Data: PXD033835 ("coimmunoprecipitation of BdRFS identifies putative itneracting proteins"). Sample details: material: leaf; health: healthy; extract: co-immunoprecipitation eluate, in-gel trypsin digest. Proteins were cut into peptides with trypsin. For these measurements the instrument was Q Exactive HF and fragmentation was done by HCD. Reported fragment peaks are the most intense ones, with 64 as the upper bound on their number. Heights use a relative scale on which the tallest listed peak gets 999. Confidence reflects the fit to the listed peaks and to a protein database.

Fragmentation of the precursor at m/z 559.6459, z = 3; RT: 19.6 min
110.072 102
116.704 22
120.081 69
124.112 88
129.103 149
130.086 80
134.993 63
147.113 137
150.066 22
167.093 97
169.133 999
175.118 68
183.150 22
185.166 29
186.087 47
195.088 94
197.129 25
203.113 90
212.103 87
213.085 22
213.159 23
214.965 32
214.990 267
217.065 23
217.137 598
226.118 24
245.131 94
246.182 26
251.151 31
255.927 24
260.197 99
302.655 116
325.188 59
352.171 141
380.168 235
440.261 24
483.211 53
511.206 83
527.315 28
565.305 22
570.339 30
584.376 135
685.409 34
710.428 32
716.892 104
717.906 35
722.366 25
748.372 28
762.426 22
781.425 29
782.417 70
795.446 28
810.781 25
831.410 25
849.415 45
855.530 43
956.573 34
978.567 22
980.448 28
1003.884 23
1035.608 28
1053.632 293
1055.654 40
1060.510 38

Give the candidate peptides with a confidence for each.
LMGQGHPTGLTPNLLK (confidence 99%)

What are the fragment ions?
{"imm(H)": 110.072, "y1-H2O": 129.103, "y1-NH3": 130.086, "y1": 147.113, "a2": 217.137, "b2": 245.131, "y2": 260.197, "int. PNL": 325.188, "b7-H2O++": 352.171, "int. GQGH": 380.168, "y10++": 527.315, "y5": 584.376, "y14++": 716.892, "y15++": 782.417, "y8": 855.530, "y9": 956.573, "y10-H2O": 1035.608, "y10": 1053.632}